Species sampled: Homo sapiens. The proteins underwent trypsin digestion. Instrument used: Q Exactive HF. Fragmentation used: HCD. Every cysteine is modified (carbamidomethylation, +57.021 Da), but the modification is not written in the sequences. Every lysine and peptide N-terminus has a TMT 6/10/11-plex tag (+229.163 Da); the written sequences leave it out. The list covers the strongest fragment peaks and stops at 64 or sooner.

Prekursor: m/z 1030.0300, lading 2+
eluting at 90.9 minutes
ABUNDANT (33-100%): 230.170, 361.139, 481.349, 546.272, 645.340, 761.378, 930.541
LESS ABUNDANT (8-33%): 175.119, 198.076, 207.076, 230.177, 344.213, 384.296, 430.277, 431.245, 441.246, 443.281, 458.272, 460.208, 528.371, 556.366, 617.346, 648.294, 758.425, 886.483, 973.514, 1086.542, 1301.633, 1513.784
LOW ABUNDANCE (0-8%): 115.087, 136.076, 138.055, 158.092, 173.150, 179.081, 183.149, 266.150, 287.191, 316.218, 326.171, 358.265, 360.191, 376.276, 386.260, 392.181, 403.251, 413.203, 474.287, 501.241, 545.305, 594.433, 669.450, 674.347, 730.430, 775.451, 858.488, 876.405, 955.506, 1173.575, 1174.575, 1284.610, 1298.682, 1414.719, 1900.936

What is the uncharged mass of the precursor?
2058.045 Da. Working: subtract the proton mass 1.00728 from the m/z, then multiply by 2.

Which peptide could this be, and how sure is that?
NSDVLQSPLDSAARDEL
Reliability: 0.99

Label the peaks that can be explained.
| m/z | ion |
|---|---|
| 230.170 | tag ion |
| 316.218 | a1 |
| 326.171 | internal-PLD |
| 344.213 | b1 |
| 403.251 | a2 |
| 413.203 | internal-SPLD |
| 431.245 | b2 |
| 546.272 | b3 |
| 617.346 | a4 |
| 645.340 | b4 |
| 674.347 | y6 |
| 730.430 | a5 |
| 758.425 | b5 |
| 761.378 | y7 |
| 858.488 | a6 |
| 876.405 | y8 |
| 886.483 | b6 |
| 955.506 | b7-18 |
| 973.514 | b7 |
| 1086.542 | y10 |
| 1173.575 | y11 |
| 1284.610 | y12-17 |
| 1298.682 | b10 |
| 1301.633 | y12 |
| 1414.719 | y13 |
| 1513.784 | y14 |
Likely also present: GVGIISEGNETVEDIAAR/2 at m/z 1030.05, with y1 175.119, b2 386.260, y4 430.277, b3 443.281, y5 545.305, b4 556.366, b5 669.450, y11 1174.575